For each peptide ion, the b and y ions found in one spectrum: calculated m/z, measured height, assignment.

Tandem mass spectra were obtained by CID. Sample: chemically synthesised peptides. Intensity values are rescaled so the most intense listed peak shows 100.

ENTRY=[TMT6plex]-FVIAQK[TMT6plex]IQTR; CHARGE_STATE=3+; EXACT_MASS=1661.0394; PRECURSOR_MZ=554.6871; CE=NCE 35
Mass;Relative;annotation
175.12;15;y1
259.16;6;y4²⁺
276.17;6;y2
377.24;26;b1
404.23;6;y3
437.79;4;y5²⁺
476.31;36;b2
501.82;7;y6²⁺
517.31;15;y4
537.34;30;y7²⁺
573.38;100;b6²⁺
589.39;29;b3
593.88;39;y8²⁺
629.92;73;b7²⁺
643.41;52;y9²⁺
660.43;17;b4
693.95;81;b8²⁺
744.47;72;b9²⁺
788.49;8;b5
874.57;4;y5
1002.63;4;y6
1073.66;6;y7
1186.75;3;y8
1258.83;1;b7
$$$$

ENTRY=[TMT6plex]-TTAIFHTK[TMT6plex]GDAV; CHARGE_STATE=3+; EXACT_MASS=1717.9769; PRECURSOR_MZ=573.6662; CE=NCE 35
Mass;Relative;annotation
450.76;50;b6²⁺
478.77;50;y7²⁺
501.28;25;b7²⁺
503.30;29;b3
552.31;17;y8²⁺
616.39;75;b4
718.43;33;y5
763.46;100;b5
765.94;12;b10²⁺
801.46;12;b11²⁺
819.48;63;y6
956.54;12;y7
$$$$

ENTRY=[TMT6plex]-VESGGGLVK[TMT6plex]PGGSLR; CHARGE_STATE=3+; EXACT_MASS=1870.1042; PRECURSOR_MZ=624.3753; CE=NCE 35
Mass;Relative;annotation
245.14;2;y5²⁺
288.20;2;y2
329.24;8;b1
375.24;3;y3
432.26;2;y4
458.28;16;b2
472.30;13;y7²⁺
489.28;11;y5
521.83;8;y8²⁺
545.31;9;b3
578.37;11;y9²⁺
586.33;78;y6
602.33;44;b4
606.88;24;y10²⁺
635.40;5;y11²⁺
643.40;100;b9²⁺
659.36;2;b5
663.91;23;y12²⁺
691.92;9;b10²⁺
707.42;39;y13²⁺
716.38;14;b6
748.95;36;b12²⁺
771.94;46;y14²⁺
792.46;21;b13²⁺
829.46;16;b7
849.00;37;b14²⁺
928.53;9;b8
943.59;8;y7
1042.66;3;y8
$$$$

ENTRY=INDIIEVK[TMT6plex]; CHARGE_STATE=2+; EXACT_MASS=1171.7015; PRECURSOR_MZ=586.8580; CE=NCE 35
Mass;Relative;annotation
228.13;2;b2
343.16;19;b3
359.24;5;y4²⁺
376.28;100;y1
415.78;1;y5²⁺
456.25;32;b4
473.29;7;y6²⁺
475.34;42;y2
530.32;3;y7²⁺
569.33;34;b5
604.39;57;y3
698.37;33;b6
717.47;46;y4
797.44;45;b7
830.55;6;y5
945.58;7;y6
$$$$

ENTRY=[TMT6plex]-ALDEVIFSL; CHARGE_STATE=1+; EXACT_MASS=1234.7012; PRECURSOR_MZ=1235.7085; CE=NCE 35
Mass;Relative;annotation
414.29;3;b2
529.32;32;b3
658.36;39;b4
757.43;63;b5
870.51;100;b6
935.51;2;y8
1017.58;73;b7
1104.61;99;b8
$$$$

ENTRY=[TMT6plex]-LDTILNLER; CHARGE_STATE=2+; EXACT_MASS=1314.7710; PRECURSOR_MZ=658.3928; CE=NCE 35
Mass;Relative;annotation
304.16;2;y2
343.25;18;b1
417.25;4;y3
458.28;100;b2
531.29;11;y4
559.33;21;b3
644.37;19;y5
672.41;41;b4
757.46;13;y6
785.50;34;b5
858.50;100;y7
899.54;42;b6
973.53;39;y8
1012.62;22;b7
1141.67;46;b8
$$$$

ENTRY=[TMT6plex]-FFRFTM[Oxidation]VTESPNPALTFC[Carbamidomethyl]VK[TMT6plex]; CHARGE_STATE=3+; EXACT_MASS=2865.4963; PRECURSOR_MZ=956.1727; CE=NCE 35
Mass;Relative;annotation
376.28;25;y1
377.24;9;b1
475.34;18;y2
524.31;2;b2
538.28;2;b6²⁺
582.84;20;y8²⁺
587.82;5;b7²⁺
635.37;48;y3
638.34;5;b8²⁺
680.41;5;b3
688.38;23;y10²⁺
702.86;18;b9²⁺
731.90;16;y11²⁺
746.38;34;b10²⁺
782.44;59;y4
794.91;7;b11²⁺
796.42;9;y12²⁺
827.48;5;b4
846.95;9;y13²⁺
851.93;84;b12²⁺
883.49;100;y5
896.48;7;y14²⁺
900.45;32;b13²⁺
928.52;34;b5
935.97;89;b14²⁺
992.51;50;b15²⁺
996.57;43;y6
1020.52;7;y16²⁺
1043.04;30;b16²⁺
1067.61;11;y7
1075.56;9;b6
1094.06;5;y17²⁺
1116.57;11;b17²⁺
1164.66;55;y8
1172.11;2;y18²⁺
1174.63;9;b7
1196.59;14;b18²⁺
1245.64;9;y19²⁺
1275.68;7;b8
1278.71;9;y9
1375.76;14;y10
1404.72;11;b9
1462.79;7;y11
1491.75;25;b10
1702.85;11;b12
$$$$

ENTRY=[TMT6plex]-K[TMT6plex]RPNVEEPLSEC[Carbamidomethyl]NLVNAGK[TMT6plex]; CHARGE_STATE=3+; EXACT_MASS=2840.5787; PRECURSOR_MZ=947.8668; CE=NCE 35
Mass;Relative;annotation
372.27;3;b2²⁺
376.28;13;y1
415.77;1;y6²⁺
433.30;23;y2
477.82;4;b4²⁺
504.33;25;y3
527.35;4;b5²⁺
587.43;9;b1
591.87;47;b6²⁺
617.33;8;y9²⁺
618.38;59;y4
656.39;78;b7²⁺
660.84;3;y10²⁺
704.92;6;b8²⁺
717.45;54;y5
743.53;4;b2
761.46;16;b9²⁺
765.91;8;y12²⁺
804.98;16;b10²⁺
830.53;18;y6
840.58;15;b3
869.50;43;b11²⁺
894.95;42;y14²⁺
954.62;3;b4
1006.54;78;b13²⁺
1050.04;20;y17²⁺
1053.69;9;b5
1063.08;100;b14²⁺
1104.60;38;y8
1112.61;84;b15²⁺
1128.09;9;y18²⁺
1169.63;62;b16²⁺
1182.74;8;b6
1205.15;19;b17²⁺
1233.65;24;y9
1311.78;24;b7
1320.68;15;y10
1433.76;3;y11
1521.92;6;b9
1530.81;27;y12
1659.86;8;y13
1737.99;8;b11
$$$$